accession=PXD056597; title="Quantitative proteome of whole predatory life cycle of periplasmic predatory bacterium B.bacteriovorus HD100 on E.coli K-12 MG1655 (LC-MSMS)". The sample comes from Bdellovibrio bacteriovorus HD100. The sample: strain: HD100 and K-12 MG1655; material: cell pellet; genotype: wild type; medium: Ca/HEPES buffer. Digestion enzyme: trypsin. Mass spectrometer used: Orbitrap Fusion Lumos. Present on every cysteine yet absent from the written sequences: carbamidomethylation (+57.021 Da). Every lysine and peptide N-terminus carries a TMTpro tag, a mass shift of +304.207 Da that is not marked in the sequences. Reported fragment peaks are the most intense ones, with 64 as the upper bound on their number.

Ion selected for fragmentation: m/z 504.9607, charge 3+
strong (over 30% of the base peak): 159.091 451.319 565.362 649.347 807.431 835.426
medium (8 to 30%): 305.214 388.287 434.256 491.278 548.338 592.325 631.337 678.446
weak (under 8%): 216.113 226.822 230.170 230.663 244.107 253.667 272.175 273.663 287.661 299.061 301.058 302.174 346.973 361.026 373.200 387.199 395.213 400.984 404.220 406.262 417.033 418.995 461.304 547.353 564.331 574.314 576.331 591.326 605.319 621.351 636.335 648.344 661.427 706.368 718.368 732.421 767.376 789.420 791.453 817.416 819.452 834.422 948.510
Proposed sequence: EGTGWLNK
Confidence: secure
Mods: only the fixed ones | Theoretical neutral mass: 1511.8593 Da | Explained intensity: 78% | Source protein: NADH-quinone oxidoreductase subunit F (nuoF, Q6MIR7) | Protein's organism: Bdellovibrio bacteriovorus | Observed mass: 1511.860 Da | Residues whose order the peaks leave open: none
Peak labels: y1 +K (451.319), y2 +N (565.362), y3 +L (678.446), b1 +E (434.256), b2 +G (491.278), b3 +T (592.325), b4 +G (649.347), b5 +W (835.426), b6 +L (948.510), y2-H2O (547.353), y2-NH3 (548.338), b3-H2O (574.314), b4-H2O (631.337), b5-H2O (817.416), a1 (406.262), a3 (564.331), a4 (621.351), a5 (807.431), int GW-CO (216.113), int GW (244.107), Imm-W (159.091), cleaved tag (305.214)